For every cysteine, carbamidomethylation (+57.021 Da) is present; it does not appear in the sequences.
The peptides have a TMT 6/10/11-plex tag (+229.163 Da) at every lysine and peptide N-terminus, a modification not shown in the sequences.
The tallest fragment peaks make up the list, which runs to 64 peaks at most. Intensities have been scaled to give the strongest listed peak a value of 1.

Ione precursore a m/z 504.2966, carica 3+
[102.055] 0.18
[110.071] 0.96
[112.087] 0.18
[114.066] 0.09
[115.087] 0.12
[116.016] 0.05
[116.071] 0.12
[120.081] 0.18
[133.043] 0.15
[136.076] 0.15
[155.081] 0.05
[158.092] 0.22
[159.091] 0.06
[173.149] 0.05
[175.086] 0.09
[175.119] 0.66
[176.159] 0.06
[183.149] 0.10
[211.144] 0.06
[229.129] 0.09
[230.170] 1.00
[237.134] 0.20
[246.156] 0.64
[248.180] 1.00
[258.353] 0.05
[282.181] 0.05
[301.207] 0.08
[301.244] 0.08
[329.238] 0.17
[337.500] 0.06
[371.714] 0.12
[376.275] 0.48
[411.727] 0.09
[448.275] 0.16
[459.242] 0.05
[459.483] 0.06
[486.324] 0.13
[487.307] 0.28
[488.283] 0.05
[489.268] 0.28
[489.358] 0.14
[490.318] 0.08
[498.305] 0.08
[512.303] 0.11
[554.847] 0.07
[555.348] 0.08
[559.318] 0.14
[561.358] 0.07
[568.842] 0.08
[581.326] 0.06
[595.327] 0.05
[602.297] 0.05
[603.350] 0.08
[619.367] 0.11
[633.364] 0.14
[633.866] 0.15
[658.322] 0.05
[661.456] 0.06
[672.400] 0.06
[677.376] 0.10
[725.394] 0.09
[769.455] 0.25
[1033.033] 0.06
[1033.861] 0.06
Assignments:
* 175.119 = y1 +R
* 246.156 = y2 +A
* 488.283 = y4 +LE
* 559.318 = y5 +A
* 672.400 = y6 +L
* 769.455 = y7 +P
* 329.238 = b1 +V
* 489.268 = b2 +C
* 371.714 = b4 2+ +PR
* 512.303 = b7 2+ +PLA
* 568.842 = b8 2+ +L
* 633.364 = b9 2+ +E
* 158.092 = y1-NH3
* 229.129 = y2-NH3
* 725.394 = b4-NH3
* 411.727 = b5-NH3 2+
* 301.244 = a1
* 282.181 = int(PLA)
* 102.055 = immonium E
* 112.087 = immonium R-NH3
* 133.043 = immonium C(cam)
* 230.170 = intact tag
* 633.866 = b9 2+ isotope
Match: VCPRPLALEAR, 99%
Mods: only the fixed ones | Precursor error: +1.8 ppm | From protein: Cartilage intermediate layer protein 2 (Cilp2, D3Z7H8) | Position in protein: 89-99 | Species: Mus musculus

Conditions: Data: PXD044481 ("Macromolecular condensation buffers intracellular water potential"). The sample was prepared from Mus musculus. The protein sample was treated with trypsin for digestion. The spectra come from Q Exactive, and fragmentation was by HCD.